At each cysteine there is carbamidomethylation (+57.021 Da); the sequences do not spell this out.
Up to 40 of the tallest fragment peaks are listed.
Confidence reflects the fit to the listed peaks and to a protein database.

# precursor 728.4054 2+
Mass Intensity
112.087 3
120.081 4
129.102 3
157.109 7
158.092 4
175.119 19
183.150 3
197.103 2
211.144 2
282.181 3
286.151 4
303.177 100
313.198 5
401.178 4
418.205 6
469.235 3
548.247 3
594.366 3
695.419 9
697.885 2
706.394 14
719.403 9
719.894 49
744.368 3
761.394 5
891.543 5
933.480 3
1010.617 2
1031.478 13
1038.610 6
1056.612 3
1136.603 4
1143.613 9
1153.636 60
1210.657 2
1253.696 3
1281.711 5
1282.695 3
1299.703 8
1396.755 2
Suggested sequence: RGVPIATPVFDGAR - 99%
PTMs: none
Elemental formula: C65H106N20O18
Monoisotopic mass: 1454.7994 Da
Cleavages seen: 9 of 13
What each peak is: 175.119: y1, 303.177: y3, 418.205: y4, 761.394: y7, 933.480: y9, 1143.613: y11, 1299.703: y13, 313.198: b3, 695.419: b7, 891.543: b9, 1038.610: b10, 1153.636: b11, 1210.657: b12, 157.109: y1-H2O, 158.092: y1-NH3, 286.151: y3-NH3, 401.178: y4-NH3, 548.247: y5-NH3, 744.368: y7-NH3, 197.103: b2-NH3, 1136.603: b11-NH3, 1010.617: a10, 719.403: precursor-H2O++, 719.894: precursor-NH3++, 183.150: PI-CO internal, 211.144: PI internal, 282.181: PIA internal, 112.087: imm. R-NH3, 120.081: imm. F

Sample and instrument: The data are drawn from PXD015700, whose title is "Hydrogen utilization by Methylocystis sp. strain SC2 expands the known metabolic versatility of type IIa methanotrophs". The sample analysed here came from Methylocystis hydrogenophila. Conditions of this sample: strain: SC2; material: cells. enzyme=trypsin. These spectra were measured on Q Exactive.